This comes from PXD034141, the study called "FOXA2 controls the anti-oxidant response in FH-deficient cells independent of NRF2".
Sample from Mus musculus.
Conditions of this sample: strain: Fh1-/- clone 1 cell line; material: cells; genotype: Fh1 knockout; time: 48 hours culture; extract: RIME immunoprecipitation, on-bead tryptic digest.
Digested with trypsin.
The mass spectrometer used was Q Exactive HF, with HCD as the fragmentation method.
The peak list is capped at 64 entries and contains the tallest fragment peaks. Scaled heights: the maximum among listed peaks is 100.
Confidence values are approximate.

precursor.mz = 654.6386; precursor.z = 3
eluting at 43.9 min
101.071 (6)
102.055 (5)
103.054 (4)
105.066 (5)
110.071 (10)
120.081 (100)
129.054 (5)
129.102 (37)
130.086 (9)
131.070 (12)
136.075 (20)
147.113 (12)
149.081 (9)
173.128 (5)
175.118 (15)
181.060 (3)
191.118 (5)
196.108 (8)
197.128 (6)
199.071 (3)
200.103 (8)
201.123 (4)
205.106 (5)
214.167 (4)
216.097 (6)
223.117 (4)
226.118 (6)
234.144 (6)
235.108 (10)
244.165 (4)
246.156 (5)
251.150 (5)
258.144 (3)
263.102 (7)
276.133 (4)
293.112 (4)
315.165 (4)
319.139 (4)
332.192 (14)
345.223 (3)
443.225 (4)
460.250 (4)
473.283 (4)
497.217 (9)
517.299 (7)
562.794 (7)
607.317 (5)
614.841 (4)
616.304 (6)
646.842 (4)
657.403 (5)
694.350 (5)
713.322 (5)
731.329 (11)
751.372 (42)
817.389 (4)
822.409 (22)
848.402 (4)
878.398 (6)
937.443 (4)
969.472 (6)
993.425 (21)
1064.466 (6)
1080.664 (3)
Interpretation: RKSEDDFDFAGSFQGQK - firm, 99%
Molecular formula: C85H124N24O30 | Monoisotopic mass: 1960.8915 Da | Precursor error: +1.2 ppm | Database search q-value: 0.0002 | From protein: CCAAT/enhancer-binding protein zeta (Cebpz, P53569) | Location: 947-963 | Measured neutral mass: 1960.894 Da | Residues whose order the peaks leave open: R1-D5, G15-Q16
Assigned peaks:
101.071 (6) = imm(Q)
102.055 (5) = imm(E)
103.054 (4) = none
105.066 (5) = none
110.071 (10) = none
120.081 (100) = imm(F)
129.054 (5) = none
129.102 (37) = y(1)-H2O
130.086 (9) = y(1)-NH3
131.070 (12) = none
136.075 (20) = none
147.113 (12) = y(1)
149.081 (9) = none
173.128 (5) = none
175.118 (15) = none
181.060 (3) = none
191.118 (5) = none
196.108 (8) = none
197.128 (6) = none
199.071 (3) = none
200.103 (8) = none
201.123 (4) = none
205.106 (5) = none
214.167 (4) = none
216.097 (6) = internal AGS
223.117 (4) = none
226.118 (6) = none
234.144 (6) = none
235.108 (10) = internal SF
244.165 (4) = none
246.156 (5) = none
251.150 (5) = none
258.144 (3) = y(2)-NH3
263.102 (7) = internal DF
276.133 (4) = internal FQ
293.112 (4) = none
315.165 (4) = y(3)-NH3
319.139 (4) = none
332.192 (14) = y(3)
345.223 (3) = none
443.225 (4) = y(4)-NH3
460.250 (4) = y(4)
473.283 (4) = none
497.217 (9) = b(8)++
517.299 (7) = none
562.794 (7) = none
607.317 (5) = y(5)
614.841 (4) = none
616.304 (6) = b(5)
646.842 (4) = none
657.403 (5) = none
694.350 (5) = y(6)
713.322 (5) = b(6)-H2O
731.329 (11) = b(6)
751.372 (42) = y(7)
817.389 (4) = none
822.409 (22) = y(8)
848.402 (4) = none
878.398 (6) = b(7)
937.443 (4) = none
969.472 (6) = y(9)
993.425 (21) = b(8)
1064.466 (6) = none
1080.664 (3) = none